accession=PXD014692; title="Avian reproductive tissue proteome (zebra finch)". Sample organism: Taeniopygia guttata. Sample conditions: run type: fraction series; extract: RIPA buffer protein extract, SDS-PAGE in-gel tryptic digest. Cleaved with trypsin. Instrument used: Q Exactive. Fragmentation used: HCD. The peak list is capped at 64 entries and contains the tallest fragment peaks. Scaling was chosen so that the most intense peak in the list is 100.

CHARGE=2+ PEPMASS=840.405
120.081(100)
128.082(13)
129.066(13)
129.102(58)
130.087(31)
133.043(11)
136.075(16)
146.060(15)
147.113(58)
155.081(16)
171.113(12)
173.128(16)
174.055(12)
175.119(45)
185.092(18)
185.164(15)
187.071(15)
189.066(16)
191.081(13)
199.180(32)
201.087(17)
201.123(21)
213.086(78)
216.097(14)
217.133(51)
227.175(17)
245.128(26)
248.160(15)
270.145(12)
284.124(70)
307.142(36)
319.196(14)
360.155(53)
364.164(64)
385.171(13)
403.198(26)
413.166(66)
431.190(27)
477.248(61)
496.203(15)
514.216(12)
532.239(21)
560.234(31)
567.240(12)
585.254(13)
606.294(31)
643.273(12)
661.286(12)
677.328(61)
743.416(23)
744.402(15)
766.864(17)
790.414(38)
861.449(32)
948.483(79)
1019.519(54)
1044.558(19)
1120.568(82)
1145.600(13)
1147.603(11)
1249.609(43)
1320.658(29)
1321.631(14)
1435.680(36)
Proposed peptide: FPDAETASAIAELGC[Carbamidomethyl]K
Match probability: 99%
Intensity explained: 77%
Measured neutral mass: 1678.795 Da
Annotated peaks: 120.081 imm. F; 129.102 y1-H2O+; 130.087 y1-NH3+; 133.043 imm. C(cam); 147.113 y1+; 171.113 int. LG; 185.092 int. PD-CO; 187.071 int. DA; 201.087 int. AE; 213.086 int. PD; 217.133 a2+; 245.128 b2+; 284.124 int. PDA; 307.142 y2+; 360.155 b3+; 364.164 y3+; 403.198 a4+; 413.166 int. PDAE; 431.190 b4+; 477.248 y4+; 514.216 int. PDAET; 532.239 a5+; 560.234 b5+; 585.254 int. PDAETA; 606.294 y5+; 643.273 b6-H2O+; 661.286 b6+; 677.328 y6+; 766.864 y15++; 790.414 y7+; 861.449 y8+; 948.483 y9+; 1019.519 y10+; 1120.568 y11+; 1249.609 y12+; 1320.658 y13+; 1435.680 y14+